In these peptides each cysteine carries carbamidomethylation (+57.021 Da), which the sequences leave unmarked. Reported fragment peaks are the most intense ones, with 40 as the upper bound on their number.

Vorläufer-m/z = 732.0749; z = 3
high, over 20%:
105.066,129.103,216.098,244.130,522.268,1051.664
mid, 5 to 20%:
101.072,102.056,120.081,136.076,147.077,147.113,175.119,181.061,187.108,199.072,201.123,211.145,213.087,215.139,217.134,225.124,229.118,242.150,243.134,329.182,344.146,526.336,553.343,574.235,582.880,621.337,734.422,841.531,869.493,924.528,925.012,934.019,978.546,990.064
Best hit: SQLQTEDIDIPLTQIRPVK, 0.90
Molecular formula: C96H164N26O32
Error: +1.1 ppm
Share of listed intensity explained: 57%
Cleavages seen: 7 of 18
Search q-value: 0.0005
Source protein: F-ATPase gamma subunit (Mp_5g19870, A0AAF6BK76)
Organism: Marchantia polymorpha
Order not fixed by the main ion series: S1-Q2, T5-D9, P11-L12, T13-V18
Assigned peaks: y1 147.113, y7 841.531, y9 1051.664, y9 2+ 526.336, y10 2+ 582.880, y15 2+ 869.493, y17 2+ 990.064, b2 216.098, b3 329.182, y1-H2O 129.103, y16-NH3 2+ 925.012, b2-NH3 199.072, internal DI-CO 201.123, internal IP 211.145, internal LT 215.139, internal DI 229.118, internal QL 242.150, internal DID 344.146, imm Q 101.072, imm E 102.056

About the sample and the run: Sample organism: Marchantia polymorpha. Digested with trypsin. These are HCD spectra acquired on Q Exactive.